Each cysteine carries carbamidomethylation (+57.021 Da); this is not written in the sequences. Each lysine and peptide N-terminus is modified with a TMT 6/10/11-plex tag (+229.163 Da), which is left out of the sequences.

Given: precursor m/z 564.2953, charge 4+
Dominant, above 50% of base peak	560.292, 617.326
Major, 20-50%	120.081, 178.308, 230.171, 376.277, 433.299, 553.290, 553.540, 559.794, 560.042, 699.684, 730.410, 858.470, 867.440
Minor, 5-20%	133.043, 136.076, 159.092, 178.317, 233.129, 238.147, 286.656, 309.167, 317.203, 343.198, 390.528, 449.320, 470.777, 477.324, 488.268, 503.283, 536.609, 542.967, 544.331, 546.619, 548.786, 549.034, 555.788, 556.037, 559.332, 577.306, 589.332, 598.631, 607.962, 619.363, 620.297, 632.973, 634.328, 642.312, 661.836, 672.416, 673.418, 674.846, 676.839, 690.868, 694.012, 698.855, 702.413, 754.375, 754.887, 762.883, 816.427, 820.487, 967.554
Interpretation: SWNIQINPSGLGTGEGK with a calcium ion in place of two protons (+37.947 Da) (unlocalised) - 0.90
Annotation: 376.277 (y1) | 433.299 (y2) | 642.312 (y11++) | 698.855 (y12++) | 762.883 (y13++) | 317.203 (b1) | 503.283 (b2) | 617.326 (b3) | 730.410 (b4) | 858.470 (b5) | 754.375 (y13-NH3++) | 867.440 (y15-H2O++) | 589.332 (a3) | 702.413 (a4) | 559.794 (p-H2O++++) | 560.042 (p-NH3++++) | 159.092 (W immonium) | 230.171 (intact tag) | 560.292 (p-NH3++++ isotope)

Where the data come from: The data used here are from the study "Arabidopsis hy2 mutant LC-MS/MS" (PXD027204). Sample: Arabidopsis thaliana. Sample conditions: strain: Col-4; material: seedlings; genotype: wild type; medium: half-strength Murashige and Skoog, 1% sucrose, agar; fraction: 5. The digesting enzyme was trypsin. Instrument used: Orbitrap Fusion Lumos. Fragmentation used: HCD.